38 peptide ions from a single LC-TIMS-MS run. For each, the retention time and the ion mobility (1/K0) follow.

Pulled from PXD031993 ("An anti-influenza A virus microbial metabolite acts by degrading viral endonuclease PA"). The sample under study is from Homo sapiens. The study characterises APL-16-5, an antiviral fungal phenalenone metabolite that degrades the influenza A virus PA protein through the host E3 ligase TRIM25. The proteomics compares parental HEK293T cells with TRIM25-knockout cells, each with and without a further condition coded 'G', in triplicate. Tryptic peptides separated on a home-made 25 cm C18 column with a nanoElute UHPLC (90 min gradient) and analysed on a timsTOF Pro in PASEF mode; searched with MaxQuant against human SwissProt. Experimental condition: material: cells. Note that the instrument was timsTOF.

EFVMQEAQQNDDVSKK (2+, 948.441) RT 24.7 min; 1/K0 = 1.152
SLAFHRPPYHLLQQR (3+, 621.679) RT 33.3 min; 1/K0 = 0.873
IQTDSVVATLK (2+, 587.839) RT 37.2 min; 1/K0 = 0.940
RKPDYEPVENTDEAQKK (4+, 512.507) RT 8.0 min; 1/K0 = 0.803
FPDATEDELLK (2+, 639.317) RT 48.5 min; 1/K0 = 0.938
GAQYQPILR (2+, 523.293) RT 29.8 min; 1/K0 = 0.863
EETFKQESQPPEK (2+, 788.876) RT 10.0 min; 1/K0 = 1.018
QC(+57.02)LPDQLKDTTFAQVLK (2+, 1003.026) RT 61.2 min; 1/K0 = 1.212
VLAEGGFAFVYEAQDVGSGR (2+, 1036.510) RT 73.1 min; 1/K0 = 1.196
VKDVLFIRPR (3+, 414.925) RT 31.3 min; 1/K0 = 0.767
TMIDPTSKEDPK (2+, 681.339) RT 15.2 min; 1/K0 = 1.013
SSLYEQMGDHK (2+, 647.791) RT 18.5 min; 1/K0 = 0.955
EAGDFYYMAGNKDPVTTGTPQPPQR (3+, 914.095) RT 46.0 min; 1/K0 = 0.990
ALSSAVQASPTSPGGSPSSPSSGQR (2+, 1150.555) RT 24.1 min; 1/K0 = 1.218
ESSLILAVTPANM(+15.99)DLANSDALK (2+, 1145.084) RT 69.4 min; 1/K0 = 1.274
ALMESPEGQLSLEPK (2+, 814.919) RT 51.2 min; 1/K0 = 1.085
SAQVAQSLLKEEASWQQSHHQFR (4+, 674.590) RT 47.0 min; 1/K0 = 0.912
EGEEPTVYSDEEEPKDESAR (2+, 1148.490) RT 19.8 min; 1/K0 = 1.227
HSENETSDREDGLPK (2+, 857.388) RT 8.1 min; 1/K0 = 1.068
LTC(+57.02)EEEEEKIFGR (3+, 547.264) RT 37.8 min; 1/K0 = 0.845
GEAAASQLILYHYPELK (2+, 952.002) RT 58.5 min; 1/K0 = 1.216
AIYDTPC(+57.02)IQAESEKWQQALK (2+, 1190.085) RT 61.0 min; 1/K0 = 1.284
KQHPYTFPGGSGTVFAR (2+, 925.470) RT 35.2 min; 1/K0 = 1.131
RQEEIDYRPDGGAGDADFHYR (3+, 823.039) RT 28.7 min; 1/K0 = 0.937
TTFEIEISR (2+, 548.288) RT 47.1 min; 1/K0 = 0.880
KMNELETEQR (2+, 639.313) RT 9.4 min; 1/K0 = 0.940
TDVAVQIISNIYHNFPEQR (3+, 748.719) RT 82.6 min; 1/K0 = 0.970
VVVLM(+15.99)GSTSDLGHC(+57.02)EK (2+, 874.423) RT 27.9 min; 1/K0 = 1.147
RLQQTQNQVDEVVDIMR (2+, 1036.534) RT 51.4 min; 1/K0 = 1.197
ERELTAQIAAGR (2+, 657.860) RT 20.3 min; 1/K0 = 0.950
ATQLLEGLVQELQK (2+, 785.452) RT 80.1 min; 1/K0 = 1.070
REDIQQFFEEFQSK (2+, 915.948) RT 69.3 min; 1/K0 = 1.109
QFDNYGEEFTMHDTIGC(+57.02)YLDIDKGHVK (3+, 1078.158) RT 63.9 min; 1/K0 = 1.126
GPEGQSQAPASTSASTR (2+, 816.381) RT 7.9 min; 1/K0 = 1.033
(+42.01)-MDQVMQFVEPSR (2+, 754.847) RT 83.9 min; 1/K0 = 1.027
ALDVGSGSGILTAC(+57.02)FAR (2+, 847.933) RT 64.9 min; 1/K0 = 1.189
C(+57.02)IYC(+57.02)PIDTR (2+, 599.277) RT 33.6 min; 1/K0 = 0.912
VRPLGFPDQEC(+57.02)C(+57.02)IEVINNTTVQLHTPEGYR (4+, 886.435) RT 64.5 min; 1/K0 = 1.029